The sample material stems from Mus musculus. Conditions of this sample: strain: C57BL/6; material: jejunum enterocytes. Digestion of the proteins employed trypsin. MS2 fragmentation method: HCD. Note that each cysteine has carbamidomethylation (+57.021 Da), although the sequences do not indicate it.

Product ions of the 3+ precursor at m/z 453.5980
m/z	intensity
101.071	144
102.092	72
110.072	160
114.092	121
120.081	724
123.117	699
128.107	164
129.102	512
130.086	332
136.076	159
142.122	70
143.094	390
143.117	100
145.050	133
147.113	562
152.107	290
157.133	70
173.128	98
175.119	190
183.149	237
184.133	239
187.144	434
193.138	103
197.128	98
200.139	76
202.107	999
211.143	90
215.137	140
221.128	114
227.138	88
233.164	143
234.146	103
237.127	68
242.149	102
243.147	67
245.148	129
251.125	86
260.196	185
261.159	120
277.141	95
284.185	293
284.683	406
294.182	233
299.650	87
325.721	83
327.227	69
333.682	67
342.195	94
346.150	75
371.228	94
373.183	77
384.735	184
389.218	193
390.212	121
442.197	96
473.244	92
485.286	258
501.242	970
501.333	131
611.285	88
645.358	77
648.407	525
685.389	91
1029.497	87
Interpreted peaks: 147.113 is y(1), 260.196 is y(2), 501.333 is y(4), 648.407 is y(5), 373.183 is b(3), 501.242 is b(4), 251.125 is b(4) 2+, 299.650 is b(5) 2+, 129.102 is y(1)-H2O, 130.086 is y(1)-NH3, 371.228 is y(3)-NH3, 485.286 is y(8)-NH3 2+, 473.244 is a(4), 389.218 is int(FLQ), 101.071 is imm(Q), 120.081 is imm(F)
Sequence: SREQPIFLQLK
Confidence: near certain
Matched intensity: 38%; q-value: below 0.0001; From protein: CMP-N-acetylneuraminate-beta-galactosamide-alpha-2,3-sialyltransferase 4 (St3gal4, Q91Y74); Location: 63-73; Observed mass: 1357.772 Da; Residues the ladder does not order: S1-E3, L8-Q9